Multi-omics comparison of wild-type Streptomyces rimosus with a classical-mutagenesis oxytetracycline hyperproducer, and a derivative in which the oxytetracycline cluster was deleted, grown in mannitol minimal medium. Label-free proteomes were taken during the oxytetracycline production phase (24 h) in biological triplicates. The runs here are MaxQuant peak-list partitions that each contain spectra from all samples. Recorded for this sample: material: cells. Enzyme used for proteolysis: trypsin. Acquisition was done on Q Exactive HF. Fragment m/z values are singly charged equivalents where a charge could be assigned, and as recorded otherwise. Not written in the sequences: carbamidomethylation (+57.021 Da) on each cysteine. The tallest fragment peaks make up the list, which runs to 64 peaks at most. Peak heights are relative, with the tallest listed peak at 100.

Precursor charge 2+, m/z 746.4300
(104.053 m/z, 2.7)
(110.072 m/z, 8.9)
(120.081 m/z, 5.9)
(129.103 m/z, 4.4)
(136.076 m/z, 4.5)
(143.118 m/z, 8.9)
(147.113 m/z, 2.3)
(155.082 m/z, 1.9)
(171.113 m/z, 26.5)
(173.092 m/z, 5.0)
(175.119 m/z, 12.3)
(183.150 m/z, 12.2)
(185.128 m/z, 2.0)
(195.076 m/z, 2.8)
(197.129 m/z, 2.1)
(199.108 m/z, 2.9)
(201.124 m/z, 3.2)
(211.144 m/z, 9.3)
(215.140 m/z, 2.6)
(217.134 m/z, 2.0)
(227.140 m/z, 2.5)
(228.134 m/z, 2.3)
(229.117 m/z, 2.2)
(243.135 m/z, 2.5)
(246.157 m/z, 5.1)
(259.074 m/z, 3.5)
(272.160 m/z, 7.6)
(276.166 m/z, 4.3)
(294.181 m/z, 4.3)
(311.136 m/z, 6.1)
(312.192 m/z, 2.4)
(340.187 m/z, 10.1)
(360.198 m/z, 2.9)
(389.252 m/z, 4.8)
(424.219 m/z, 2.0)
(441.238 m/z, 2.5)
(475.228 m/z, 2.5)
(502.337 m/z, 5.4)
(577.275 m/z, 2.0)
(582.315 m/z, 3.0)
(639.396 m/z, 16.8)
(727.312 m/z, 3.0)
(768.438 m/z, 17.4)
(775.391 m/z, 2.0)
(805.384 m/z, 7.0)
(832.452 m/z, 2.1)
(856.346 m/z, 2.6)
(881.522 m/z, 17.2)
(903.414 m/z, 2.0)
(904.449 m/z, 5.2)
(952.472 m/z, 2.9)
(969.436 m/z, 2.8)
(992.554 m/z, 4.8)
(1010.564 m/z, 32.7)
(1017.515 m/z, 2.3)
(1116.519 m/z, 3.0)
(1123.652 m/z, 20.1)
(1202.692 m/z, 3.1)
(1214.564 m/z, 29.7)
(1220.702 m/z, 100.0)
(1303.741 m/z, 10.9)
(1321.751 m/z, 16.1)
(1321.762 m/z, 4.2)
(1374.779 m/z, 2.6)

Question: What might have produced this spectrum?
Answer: VATPLELEHLLTR
Match probability: 0.99
Competing matches: none

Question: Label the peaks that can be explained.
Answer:
1220.702 y10
1010.564 y8
171.113 b2
1123.652 y9
768.438 y6
881.522 y7
639.396 y5
1321.751 y11
175.119 y1
183.150 internal PL-CO
1303.741 y11-H2O
340.187 internal PLE
211.144 internal PL
110.072 H immonium
143.118 a2
272.160 b3
502.337 y4
173.092 internal AT
992.554 y8-H2O
389.252 y3
276.166 y2
294.181 internal TPL-H2O
1202.692 y10-H2O
582.315 internal PLELE
199.108 internal TP
1374.779 y12-H2O
215.140 internal LT
441.238 internal TPLE
243.135 internal LE
312.192 internal TPL
197.129 internal LT-H2O
155.082 internal AT-H2O

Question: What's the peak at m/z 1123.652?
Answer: Ion y9 is the peak at m/z 1123.652: the last 9 residues (LELEHLLTR), charge 1+.